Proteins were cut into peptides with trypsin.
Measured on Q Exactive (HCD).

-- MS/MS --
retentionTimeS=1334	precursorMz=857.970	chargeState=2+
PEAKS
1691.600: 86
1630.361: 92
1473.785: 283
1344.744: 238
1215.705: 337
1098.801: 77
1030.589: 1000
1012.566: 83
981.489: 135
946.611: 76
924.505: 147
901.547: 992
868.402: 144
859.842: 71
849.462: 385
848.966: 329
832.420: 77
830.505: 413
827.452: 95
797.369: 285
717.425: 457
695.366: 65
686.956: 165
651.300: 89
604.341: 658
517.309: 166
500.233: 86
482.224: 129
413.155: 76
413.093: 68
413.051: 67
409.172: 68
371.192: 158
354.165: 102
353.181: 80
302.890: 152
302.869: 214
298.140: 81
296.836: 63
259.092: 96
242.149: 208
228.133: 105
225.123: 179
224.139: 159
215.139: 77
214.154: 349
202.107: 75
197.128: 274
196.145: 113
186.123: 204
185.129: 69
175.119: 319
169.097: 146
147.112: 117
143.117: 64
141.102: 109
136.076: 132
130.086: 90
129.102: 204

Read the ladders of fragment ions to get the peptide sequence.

Precursor (2+) at m/z 857.970: neutral mass 1713.925 Da.

y series, C-terminal end first, starting from the mass of water plus a proton (19.018):
y1 175.119: +156.101 = R
y(n) 517.309: +342.190 = possibly R + W (order not shown)
y(n) 604.341: +87.032 = S
y(n) 717.425: +113.084 = L/I
y(n) 830.505: +113.080 = L/I
y(n) 901.547: +71.042 = A
y(n) 1030.589: +129.042 = E
y(n) 1215.705: +185.116 = K(+57.02)
y(n) 1344.744: +129.039 = E
y(n) 1473.785: +129.041 = E
Remaining mass between the last y ion and MH+: 241.15 = possibly L/I + Q (order not shown)

b series | from N-terminus | start H+ (1.007):
b2 242.149: +241.142 = possibly L/I + Q (order not shown)
b3 371.192: +129.043 = E
b4 500.233: +129.041 = E

Sequence with mass gaps: <gap 241.142>EEK(cam)EALLS<gap 342.190>R. Each L may be isoleucine.

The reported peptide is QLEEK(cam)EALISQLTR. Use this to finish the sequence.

QL accounts for the 241.142 gap (calc. 241.143).
QLT accounts for the 342.190 gap (calc. 342.190).
Calculated mass 1713.926 Da; observed 1713.925 Da.

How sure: fairly confident, 90%
Peak labels: y(1) (175.119), y(4) (517.309), y(5) (604.341), y(6) (717.425), y(7) (830.505), y(8) (901.547), y(9) (1030.589), y(10) (1215.705), y(11) (1344.744), y(12) (1473.785), b(2) (242.149), b(3) (371.192), b(4) (500.233), b(2)-H2O (224.139), b(2)-NH3 (225.123), b(3)-H2O (353.181), b(3)-NH3 (354.165), b(4)-H2O (482.224), b(6)-NH3 (797.369), b(7)-NH3 (868.402), b(8)-NH3 (981.489), a(2) (214.154), prec-H2O^2 (848.966), prec-NH3^2 (849.462), internal AL (185.129), internal LT-H2O (197.128), internal LT (215.139), internal EE (259.092)